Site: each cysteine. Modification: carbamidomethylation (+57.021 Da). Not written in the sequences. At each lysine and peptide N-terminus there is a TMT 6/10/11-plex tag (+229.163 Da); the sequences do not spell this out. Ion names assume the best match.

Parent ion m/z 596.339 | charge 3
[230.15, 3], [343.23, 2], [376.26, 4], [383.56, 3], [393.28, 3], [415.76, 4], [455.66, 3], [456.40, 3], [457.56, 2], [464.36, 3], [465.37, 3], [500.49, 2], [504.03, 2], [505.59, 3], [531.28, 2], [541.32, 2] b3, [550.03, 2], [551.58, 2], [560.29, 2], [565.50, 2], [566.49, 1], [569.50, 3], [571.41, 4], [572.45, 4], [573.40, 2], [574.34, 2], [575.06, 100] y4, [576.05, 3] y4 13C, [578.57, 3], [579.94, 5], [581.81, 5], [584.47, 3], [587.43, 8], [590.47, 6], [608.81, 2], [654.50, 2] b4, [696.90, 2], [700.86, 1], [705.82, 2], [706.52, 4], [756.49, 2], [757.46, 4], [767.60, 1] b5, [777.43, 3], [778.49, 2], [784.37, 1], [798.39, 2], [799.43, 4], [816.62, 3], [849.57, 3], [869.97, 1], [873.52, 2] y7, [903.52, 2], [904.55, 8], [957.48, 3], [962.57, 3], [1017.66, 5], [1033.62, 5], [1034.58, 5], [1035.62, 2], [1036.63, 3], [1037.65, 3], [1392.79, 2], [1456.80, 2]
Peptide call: TPLLLM[+15.9949]LGQEDRR
ID confidence: 40%
Not ruled out: IGCAFTRFQTK [15%]

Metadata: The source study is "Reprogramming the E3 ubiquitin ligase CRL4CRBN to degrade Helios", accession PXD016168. The sample comes from Homo sapiens. Sample conditions: run type: fraction series; strain: Jurkat; material: cells; health: T-cell acute lymphoblastic leukemia cell line; time: 4 hours; tmt channels: vehicle (DMSO) x3, ALV1 1 µM, ALV2 1 µM; fraction: 11. The digest was prepared with trypsin. The mass spectrometer used was Orbitrap Fusion Lumos, with CID as the fragmentation method. Fragment m/z values are accurate only to about 0.5.